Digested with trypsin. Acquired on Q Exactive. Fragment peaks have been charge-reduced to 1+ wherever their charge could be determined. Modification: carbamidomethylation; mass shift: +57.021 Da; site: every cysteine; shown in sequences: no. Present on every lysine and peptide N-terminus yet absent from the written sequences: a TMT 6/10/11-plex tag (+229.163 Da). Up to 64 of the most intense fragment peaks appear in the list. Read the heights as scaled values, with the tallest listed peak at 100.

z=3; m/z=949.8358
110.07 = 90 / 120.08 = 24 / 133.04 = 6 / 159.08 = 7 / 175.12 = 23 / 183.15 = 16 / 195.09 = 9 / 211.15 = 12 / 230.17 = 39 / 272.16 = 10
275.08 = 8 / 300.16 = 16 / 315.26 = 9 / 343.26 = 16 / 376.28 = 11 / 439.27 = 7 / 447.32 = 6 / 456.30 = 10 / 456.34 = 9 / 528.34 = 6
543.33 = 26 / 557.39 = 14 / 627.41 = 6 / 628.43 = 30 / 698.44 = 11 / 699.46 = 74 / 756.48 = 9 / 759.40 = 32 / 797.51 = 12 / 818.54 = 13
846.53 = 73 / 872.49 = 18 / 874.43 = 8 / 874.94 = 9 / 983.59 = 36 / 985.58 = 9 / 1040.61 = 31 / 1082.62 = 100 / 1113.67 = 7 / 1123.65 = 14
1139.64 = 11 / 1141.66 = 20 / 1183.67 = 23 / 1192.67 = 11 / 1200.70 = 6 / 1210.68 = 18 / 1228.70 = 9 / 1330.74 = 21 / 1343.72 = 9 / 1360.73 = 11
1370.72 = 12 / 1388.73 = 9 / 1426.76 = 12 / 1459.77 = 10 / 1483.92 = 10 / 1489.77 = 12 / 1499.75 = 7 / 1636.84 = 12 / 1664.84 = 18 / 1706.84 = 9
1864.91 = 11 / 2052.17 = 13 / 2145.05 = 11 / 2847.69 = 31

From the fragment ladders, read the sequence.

Neutral precursor mass: 2846.486 Da, from m/z 949.8358 at charge 3+.

Start at 19.018 (water plus a proton) and follow the y series from the C-terminus:
y1 175.12: +156.10 = R
y? 456.30: +281.18 = a gap that this step does not resolve
y? 543.33: +87.03 = S
y? 759.40: +216.07 = maybe D + T, or E + S; order not shown
y? 872.49: +113.09 = L/I
y? 985.58: +113.09 = L/I
y? 1082.62: +97.04 = P
y? 1183.67: +101.05 = T
y? 1330.74: +147.07 = F
y? 1459.77: +129.03 = E
y? 1706.84: +247.07 = maybe C(+57.02) + S; order not shown
y? 1864.91: +158.07 = maybe A + S, or G + T; order not shown
MH+ exceeds the last y ion by 982.58, corresponding to a gap that this step does not resolve

Series: b; read from: N-terminus; start: a proton (1.007):
b1 343.26: +342.25 = L/I with the terminal +229.16
b2 456.34: +113.08 = L/I
b3 557.39: +101.05 = T
b4 628.43: +71.04 = A
b5 699.46: +71.03 = A
b6 846.53: +147.07 = F
b7 983.59: +137.06 = H
b8 1040.61: +57.02 = G
b9 1141.66: +101.05 = T
b10 1228.70: +87.04 = S
b11 1388.73: +160.03 = C(+57.02)
b13 1664.84: +276.11 = maybe E + F; order not shown

Partial sequence: LLTAAFHGTSCEFTPLL[216.07]S[281.18]R. L = Leu or Ile.

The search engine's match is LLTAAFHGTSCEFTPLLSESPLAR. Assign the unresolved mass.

- SE: calculated 216.075, observed 216.07
- PLA: calculated 281.174, observed 281.18
Total: 2846.484 Da calculated, 2846.486 Da from the precursor.

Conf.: 0.99
Fragment annotation: 110.07 [imm(H)], 120.08 [imm(F)], 133.04 [imm(C(cam))], 159.08 [internal GT], 175.12 [y1], 183.15 [internal PL-28], 195.09 [internal HG], 211.15 [internal PL], 230.17 [whole tag], 315.26 [a1], 343.26 [b1], 439.27 [y4-17], 456.30 [y4], 456.34 [b2], 543.33 [y5], 557.39 [b3], 628.43 [b4], 699.46 [b5], 759.40 [y7], 818.54 [a6], 846.53 [b6], 872.49 [y8], 983.59 [b7], 985.58 [y9], 1040.61 [b8], 1082.62 [y10], 1113.67 [a9], 1123.65 [b9-18], 1141.66 [b9], 1183.67 [y11], 1200.70 [a10], 1210.68 [b10-18], 1228.70 [b10], 1330.74 [y12], 1360.73 [a11], 1370.72 [b11-18], 1388.73 [b11], 1459.77 [y13], 1499.75 [b12-18], 1636.84 [a13], 1664.84 [b13], 1706.84 [y15], 1864.91 [y17]